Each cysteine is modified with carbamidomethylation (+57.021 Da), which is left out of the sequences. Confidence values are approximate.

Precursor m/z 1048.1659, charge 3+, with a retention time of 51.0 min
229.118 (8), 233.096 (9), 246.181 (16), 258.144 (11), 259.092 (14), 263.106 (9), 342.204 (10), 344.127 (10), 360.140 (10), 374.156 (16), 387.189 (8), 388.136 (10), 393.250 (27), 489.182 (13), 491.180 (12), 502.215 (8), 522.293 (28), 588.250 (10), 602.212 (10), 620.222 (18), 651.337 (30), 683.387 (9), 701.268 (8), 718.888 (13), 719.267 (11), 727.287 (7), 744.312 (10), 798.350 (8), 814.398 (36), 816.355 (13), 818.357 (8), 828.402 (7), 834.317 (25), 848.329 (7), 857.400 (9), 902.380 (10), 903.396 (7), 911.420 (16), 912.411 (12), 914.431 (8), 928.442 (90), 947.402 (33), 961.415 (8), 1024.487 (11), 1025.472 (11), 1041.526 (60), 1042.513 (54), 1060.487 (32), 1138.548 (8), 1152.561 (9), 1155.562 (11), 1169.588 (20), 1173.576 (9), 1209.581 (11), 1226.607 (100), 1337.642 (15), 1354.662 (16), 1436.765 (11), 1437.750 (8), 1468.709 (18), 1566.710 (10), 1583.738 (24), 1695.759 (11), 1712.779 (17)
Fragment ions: 246.181 [y2 +VK], 393.250 [y3 +F], 522.293 [y4 +E], 651.337 [y5 +E], 814.398 [y6 +Y], 928.442 [y7 +N], 1041.526 [y8 +I], 1169.588 [y9 +Q], 1226.607 [y10 +G], 1354.662 [y11 +Q], 1468.709 [y12 +N], 1583.738 [y13 +D], 1712.779 [y14 +E], 233.096 [b2 +MT], 491.180 [b4 +EE], 620.222 [b5 +E], 834.317 [b7 +VD], 947.402 [b8 +L], 1060.487 [b9 +L], 1173.576 [b10 +L], 911.420 [y7-NH3], 1152.561 [y9-NH3], 1209.581 [y10-NH3], 1337.642 [y11-NH3], 1566.710 [y13-NH3], 1695.759 [y14-NH3], 344.127 [b3-H2O], 602.212 [b5-H2O], 1155.562 [b10-H2O], 229.118 [int(EV)], 258.144 [int(LSG)], 259.092 [int(EE)], 342.204 [int(DLL)], 360.140 [int(TEE)], 387.189 [int(SGLE)], 388.136 [int(EEE)], 489.182 [int(TEEE)]
Assignment: MTEEEVDLLLSGLEDNQGQINYEEFVK
Match probability: 99%
Mods: none; Chemical formula: C136H212N32O51S; Mass error: +1.9 ppm; Explained intensity: 73%; Source protein: EF-hand domain-containing protein (pdam_00015538, A0A3M6UFX6)

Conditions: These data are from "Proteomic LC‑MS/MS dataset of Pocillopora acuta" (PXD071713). Sample species: Pocillopora acuta. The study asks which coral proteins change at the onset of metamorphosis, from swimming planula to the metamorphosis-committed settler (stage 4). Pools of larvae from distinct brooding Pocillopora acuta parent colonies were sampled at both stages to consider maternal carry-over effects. Sample conditions: material: whole larvae (pool of 10); time: planula larva. The enzyme used for digestion was trypsin. Instrument: Q Exactive HF (fragmentation by HCD).